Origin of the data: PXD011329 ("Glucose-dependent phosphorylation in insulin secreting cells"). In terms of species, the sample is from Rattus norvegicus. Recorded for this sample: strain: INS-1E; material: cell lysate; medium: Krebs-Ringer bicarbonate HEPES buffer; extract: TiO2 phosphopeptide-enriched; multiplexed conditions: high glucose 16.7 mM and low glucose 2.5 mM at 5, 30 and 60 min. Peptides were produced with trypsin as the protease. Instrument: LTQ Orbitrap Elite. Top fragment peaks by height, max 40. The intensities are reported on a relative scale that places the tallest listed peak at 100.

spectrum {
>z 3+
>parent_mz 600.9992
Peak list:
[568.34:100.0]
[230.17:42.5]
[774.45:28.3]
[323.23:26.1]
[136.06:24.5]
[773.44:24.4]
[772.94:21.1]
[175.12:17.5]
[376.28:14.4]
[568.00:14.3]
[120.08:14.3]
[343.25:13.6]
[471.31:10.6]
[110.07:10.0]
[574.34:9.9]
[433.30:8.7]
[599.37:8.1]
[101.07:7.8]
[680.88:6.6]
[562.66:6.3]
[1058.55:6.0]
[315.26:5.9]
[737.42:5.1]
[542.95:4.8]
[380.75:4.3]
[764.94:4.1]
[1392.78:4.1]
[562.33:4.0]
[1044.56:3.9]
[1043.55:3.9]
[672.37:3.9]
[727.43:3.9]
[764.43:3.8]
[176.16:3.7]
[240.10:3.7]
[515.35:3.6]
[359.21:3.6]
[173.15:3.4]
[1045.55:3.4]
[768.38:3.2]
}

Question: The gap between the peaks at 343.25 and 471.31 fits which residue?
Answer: The residue matching the gap of 128.06 is glutamine (Q), residue mass 128.06.

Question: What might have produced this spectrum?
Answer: [+229.1629]-IQQQFS[+79.9663]DLK[+229.1629]R
Confidence: firm

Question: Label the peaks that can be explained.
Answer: 101.07 imm. Q, 120.08 imm. F, 175.12 y1, 230.17 tag ion, 315.26 a1, 323.23 y3²⁺, 343.25 b1, 380.75 y4²⁺, 471.31 b2, 515.35 y2-NH3, 568.34 precursor-H3PO4³⁺, 599.37 b3, 680.88 y9-H3PO4²⁺, 727.43 b4, 1058.55 b7-H3PO4